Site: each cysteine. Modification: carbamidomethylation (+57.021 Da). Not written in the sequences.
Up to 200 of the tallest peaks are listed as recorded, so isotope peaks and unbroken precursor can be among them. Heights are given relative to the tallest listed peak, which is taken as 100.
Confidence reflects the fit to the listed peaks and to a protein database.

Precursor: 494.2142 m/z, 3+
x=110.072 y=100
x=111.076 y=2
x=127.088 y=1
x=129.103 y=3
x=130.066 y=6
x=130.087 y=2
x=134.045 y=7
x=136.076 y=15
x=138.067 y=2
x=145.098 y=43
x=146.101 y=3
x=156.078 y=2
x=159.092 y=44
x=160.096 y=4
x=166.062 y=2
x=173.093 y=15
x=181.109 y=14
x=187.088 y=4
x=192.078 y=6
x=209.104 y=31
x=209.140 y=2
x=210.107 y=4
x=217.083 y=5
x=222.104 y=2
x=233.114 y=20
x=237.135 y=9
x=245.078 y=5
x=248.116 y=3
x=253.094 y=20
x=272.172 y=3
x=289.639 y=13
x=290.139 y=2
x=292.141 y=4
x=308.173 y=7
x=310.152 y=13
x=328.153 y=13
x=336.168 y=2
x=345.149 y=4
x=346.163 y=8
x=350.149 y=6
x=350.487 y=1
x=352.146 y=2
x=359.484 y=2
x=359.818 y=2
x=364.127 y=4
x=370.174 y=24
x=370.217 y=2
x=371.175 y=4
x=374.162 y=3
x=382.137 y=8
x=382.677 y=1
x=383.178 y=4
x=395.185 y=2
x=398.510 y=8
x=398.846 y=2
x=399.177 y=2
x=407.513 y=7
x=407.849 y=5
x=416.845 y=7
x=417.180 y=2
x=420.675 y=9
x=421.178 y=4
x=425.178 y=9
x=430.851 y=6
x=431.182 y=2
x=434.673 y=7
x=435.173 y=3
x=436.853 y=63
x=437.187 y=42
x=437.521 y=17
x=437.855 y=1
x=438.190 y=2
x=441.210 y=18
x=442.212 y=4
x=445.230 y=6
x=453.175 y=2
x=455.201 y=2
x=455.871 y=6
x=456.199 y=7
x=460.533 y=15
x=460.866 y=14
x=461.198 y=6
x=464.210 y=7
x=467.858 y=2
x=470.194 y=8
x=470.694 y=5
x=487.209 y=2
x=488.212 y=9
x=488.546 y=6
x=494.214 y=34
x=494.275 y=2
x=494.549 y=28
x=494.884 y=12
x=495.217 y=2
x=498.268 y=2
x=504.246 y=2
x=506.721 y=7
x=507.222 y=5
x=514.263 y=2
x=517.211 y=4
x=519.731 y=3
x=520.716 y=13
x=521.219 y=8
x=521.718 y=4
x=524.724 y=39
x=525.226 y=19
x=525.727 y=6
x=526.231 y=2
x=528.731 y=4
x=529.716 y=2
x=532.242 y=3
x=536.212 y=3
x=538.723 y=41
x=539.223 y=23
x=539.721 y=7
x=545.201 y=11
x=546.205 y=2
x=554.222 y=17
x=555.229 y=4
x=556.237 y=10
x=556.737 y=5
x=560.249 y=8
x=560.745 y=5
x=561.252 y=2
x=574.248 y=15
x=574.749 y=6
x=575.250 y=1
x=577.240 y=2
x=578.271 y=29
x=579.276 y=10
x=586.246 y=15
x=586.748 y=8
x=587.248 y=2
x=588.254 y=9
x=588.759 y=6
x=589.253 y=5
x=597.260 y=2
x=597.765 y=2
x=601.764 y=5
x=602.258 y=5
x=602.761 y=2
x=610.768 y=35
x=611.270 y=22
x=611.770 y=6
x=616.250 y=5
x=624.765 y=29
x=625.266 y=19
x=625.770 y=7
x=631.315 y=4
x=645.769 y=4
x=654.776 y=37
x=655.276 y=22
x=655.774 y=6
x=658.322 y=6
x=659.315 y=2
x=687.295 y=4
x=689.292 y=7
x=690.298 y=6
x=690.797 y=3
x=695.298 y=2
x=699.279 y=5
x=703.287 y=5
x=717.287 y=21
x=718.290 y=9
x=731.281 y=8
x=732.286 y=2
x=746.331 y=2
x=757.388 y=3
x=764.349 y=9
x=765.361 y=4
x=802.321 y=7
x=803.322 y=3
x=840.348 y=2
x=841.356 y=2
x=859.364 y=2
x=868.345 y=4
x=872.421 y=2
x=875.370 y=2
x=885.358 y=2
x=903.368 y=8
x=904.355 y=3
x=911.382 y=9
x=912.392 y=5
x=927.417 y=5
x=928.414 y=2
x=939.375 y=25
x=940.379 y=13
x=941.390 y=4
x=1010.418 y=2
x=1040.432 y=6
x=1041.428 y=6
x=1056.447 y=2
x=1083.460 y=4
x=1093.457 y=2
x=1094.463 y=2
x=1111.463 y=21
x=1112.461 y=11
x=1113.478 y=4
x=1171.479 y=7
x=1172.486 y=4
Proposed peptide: TAHDEYWHAHVD [0.99]
Modifications: none | Molecular formula: C66H85N19O21 | Calculated mass: 1479.6167 Da | Precursor error: +2.7 ppm | Share of listed intensity explained: 66% | Bond coverage: 11 of 11 | Taxon: Homo sapiens | Order taken from the database: none
Assigned peaks: 110.072 -> Imm-H, 111.076 -> Imm-H+i, 134.045 -> y1, 136.076 -> Imm-Y, 145.098 -> a2, 146.101 -> a2+i, 159.092 -> Imm-W, 160.096 -> Imm-W+i, 173.093 -> b2, 181.109 -> internal-AH-28, 209.104 -> internal-AH, 209.140 -> internal-HV-28, 210.107 -> internal-AH+i, 217.083 -> internal-DE-28, 233.114 -> y2, 237.135 -> internal-HV, 245.078 -> internal-DE, 253.094 -> internal-HD, 289.639 -> y5^2, 290.139 -> y5^2+i, 292.141 -> b3-18, 308.173 -> internal-AHV, 310.152 -> b3, 346.163 -> internal-HAH, 350.149 -> internal-YW, 364.127 -> internal-HDE-18, 370.174 -> y3, 371.175 -> y3+i, 382.137 -> internal-HDE, 382.677 -> y6^2, 395.185 -> internal-WHA, 425.178 -> b4, 436.853 -> y10^3, 437.187 -> y10^3+i, 437.521 -> y10^3+2i, 437.855 -> y10^3+3i, 441.210 -> y4, 442.212 -> y4+i, 445.230 -> internal-HAHV, 453.175 -> internal-AHDE, 455.201 -> y7-18^2, 460.533 -> y11^3, 460.866 -> y11^3+i, 461.198 -> y11^3+2i, 464.210 -> y7^2, 487.209 -> internal-YWH, 488.212 -> precursor-18^3, 488.546 -> precursor-18^3+i, 494.214 -> precursor^3, 494.549 -> precursor^3+i, 494.884 -> precursor^3+2i, 495.217 -> precursor^3+3i, 519.731 -> y8-18^2, 520.716 -> b8^2, 521.219 -> b8^2+i, 521.718 -> b8^2+2i, 526.231 -> a5, 528.731 -> y8^2, 532.242 -> internal-WHAH, 536.212 -> b5-18, 545.201 -> internal-HDEY, 546.205 -> internal-HDEY+i, 554.222 -> b5, 555.229 -> b5+i, 556.237 -> b9^2, 556.737 -> b9^2+i, 577.240 -> y9-18^2, 578.271 -> y5, 579.276 -> y5+i, 586.246 -> y9^2, 586.748 -> y9^2+i, 587.248 -> y9^2+2i, 616.250 -> internal-EYWH, 624.765 -> b10^2, 625.266 -> b10^2+i, 625.770 -> b10^2+2i, 645.769 -> y10-18^2, 654.776 -> y10^2, 655.276 -> y10^2+i, 655.774 -> y10^2+2i, 689.292 -> a6, 699.279 -> b6-18, 717.287 -> b6, 718.290 -> b6+i, 764.349 -> y6, 875.370 -> a7, 885.358 -> b7-18, 903.368 -> b7, 927.417 -> y7, 928.414 -> y7+i, 1040.432 -> b8, 1041.428 -> b8+i, 1093.457 -> b9-18, 1094.463 -> b9-18+i, 1111.463 -> b9, 1112.461 -> b9+i, 1171.479 -> y9, 1172.486 -> y9+i

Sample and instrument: The biological material was derived from Homo sapiens. Ion dissociation was performed by HCD.